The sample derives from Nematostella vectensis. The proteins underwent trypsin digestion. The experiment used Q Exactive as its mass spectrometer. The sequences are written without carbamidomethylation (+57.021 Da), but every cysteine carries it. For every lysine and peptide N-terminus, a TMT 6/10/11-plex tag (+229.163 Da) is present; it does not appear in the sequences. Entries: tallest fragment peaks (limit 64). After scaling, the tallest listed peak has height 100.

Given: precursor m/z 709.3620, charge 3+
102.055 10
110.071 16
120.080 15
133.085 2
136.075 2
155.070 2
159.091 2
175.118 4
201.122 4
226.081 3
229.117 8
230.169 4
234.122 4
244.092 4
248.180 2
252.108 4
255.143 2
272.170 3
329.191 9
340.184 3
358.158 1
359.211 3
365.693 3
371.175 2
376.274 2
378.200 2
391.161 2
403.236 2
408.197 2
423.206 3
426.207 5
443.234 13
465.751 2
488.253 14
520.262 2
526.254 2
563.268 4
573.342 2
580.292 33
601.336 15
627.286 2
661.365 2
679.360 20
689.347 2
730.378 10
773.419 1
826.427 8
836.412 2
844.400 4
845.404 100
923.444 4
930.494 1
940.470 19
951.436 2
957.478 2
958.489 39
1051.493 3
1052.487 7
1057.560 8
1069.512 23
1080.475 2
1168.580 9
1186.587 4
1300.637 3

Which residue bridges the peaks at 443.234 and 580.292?
Measured gap 137.058 versus residue mass 137.059: a match to histidine (H).

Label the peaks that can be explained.
845.404 = b5, 958.489 = b6, 580.292 = y5, 1069.512 = y9, 679.360 = y6, 940.470 = y8, 110.071 = imm(H), 601.336 = b3, 120.080 = imm(F), 488.253 = b2, 443.234 = y4, 730.378 = b4, 102.055 = imm(E), 1168.580 = y10, 329.191 = y3, 229.117 = internal DI, 1057.560 = b7, 826.427 = y7, 1052.487 = y9-NH3, 426.207 = y4-NH3, 252.108 = internal HN, 1186.587 = b8, 201.122 = internal DI-CO, 175.118 = y1, 244.092 = internal EN, 923.444 = y8-NH3, 563.268 = y5-NH3, 230.169 = tag ion, 340.184 = y6++, 226.081 = internal EN-H2O, 1051.493 = y9-H2O, 359.211 = b1, 1300.637 = b9, 272.170 = y2, 573.342 = a3, 255.143 = y2-NH3, 526.254 = y9-H2O++, 391.161 = internal ENF, 408.197 = internal VHNG, 930.494 = a6, 358.158 = internal LED

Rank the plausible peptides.
1. EELEDIVENFVHNGPR, probability 99%